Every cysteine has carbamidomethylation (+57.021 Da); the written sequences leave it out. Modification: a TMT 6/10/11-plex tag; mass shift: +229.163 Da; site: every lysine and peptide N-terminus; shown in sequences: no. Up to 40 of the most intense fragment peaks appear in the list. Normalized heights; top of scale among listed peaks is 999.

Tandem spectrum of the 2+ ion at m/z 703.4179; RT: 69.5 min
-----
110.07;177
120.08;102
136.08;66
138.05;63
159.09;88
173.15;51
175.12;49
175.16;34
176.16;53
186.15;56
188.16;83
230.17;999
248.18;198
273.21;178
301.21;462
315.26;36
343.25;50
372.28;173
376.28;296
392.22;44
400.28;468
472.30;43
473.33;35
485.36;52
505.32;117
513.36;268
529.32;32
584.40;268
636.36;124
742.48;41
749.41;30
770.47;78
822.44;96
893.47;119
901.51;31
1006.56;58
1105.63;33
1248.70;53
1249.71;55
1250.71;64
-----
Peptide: AVIAWMEK - 99%
PTMs: only the fixed ones
Formula: C60[13C]8H110N12[15N]2O15S
Calculated monoisotopic mass: 1404.8205 Da
Intensity explained: 74%
Backbone bonds with an ion: 7 of 7
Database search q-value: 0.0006
Organism: Homo sapiens
Interpreted peaks: 159.09: immonium W | 230.17: intact tag | 273.21: a1 | 301.21: b1 | 372.28: a2 | 376.28: y1 | 400.28: b2 | 485.36: a3 | 505.32: y2 | 513.36: b3 | 584.40: b4 | 636.36: y3 | 742.48: a5 | 770.47: b5 | 822.44: y4 | 893.47: y5 | 901.51: b6 | 1006.56: y6 | 1105.63: y7

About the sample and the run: The sample was taken from Homo sapiens. The sample: run type: fraction series; material: corneal stroma tissue (surgical lenticule); clinical group: myopia; tmt channels: low myopia (3 pools) and high myopia (3 pools); fraction: fraction 14. Enzymatic digestion was performed using trypsin. Spectra were recorded on Q Exactive using HCD fragmentation.